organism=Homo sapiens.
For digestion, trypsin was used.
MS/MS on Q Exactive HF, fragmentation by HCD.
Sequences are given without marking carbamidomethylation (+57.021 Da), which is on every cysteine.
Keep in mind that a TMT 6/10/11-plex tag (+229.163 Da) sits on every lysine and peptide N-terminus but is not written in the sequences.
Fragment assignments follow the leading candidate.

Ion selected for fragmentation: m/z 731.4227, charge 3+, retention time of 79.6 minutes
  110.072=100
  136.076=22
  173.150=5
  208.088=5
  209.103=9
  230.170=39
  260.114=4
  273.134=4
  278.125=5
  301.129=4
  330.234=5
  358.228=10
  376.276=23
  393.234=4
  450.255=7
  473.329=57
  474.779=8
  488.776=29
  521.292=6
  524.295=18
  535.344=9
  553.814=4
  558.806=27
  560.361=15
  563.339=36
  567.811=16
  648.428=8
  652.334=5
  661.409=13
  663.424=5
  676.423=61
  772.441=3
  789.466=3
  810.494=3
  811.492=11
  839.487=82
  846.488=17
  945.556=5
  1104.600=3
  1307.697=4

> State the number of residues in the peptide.
16 residues.

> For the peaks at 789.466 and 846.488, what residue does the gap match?
Taking the difference yields 57.022, in agreement with glycine (G), residue mass 57.021.

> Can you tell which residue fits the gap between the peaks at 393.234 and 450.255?
A difference of 57.021 is observed; it matches glycine (G), residue mass 57.021.

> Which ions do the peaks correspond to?
110.072 (H immonium), 136.076 (Y immonium), 209.103 (internal HA), 230.170 (cleaved tag), 273.134 (internal YH-CO), 301.129 (internal YH), 376.276 (y1+), 393.234 (b1+), 450.255 (b2+), 473.329 (y2+), 488.776 (b6++), 524.295 (b7++), 535.344 (a3+), 558.806 (b8-H2O++), 560.361 (y3+), 563.339 (b3+), 567.811 (b8++), 648.428 (a4+), 661.409 (y4+), 676.423 (b4+), 772.441 (y5-NH3+), 789.466 (y5+), 811.492 (a5+), 839.487 (b5+), 846.488 (y6+), 945.556 (y7+)

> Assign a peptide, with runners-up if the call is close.
YGLIYHASLVGQTSPK
Estimated confidence: confident
Apparently also in the isolation window: QYMFSSLK, charge 2, m/z 731.41; its peaks: 521.292 (b2+), 652.334 (b3+), 663.424 (y4+), 810.494 (y5+), 1104.600 (y7+)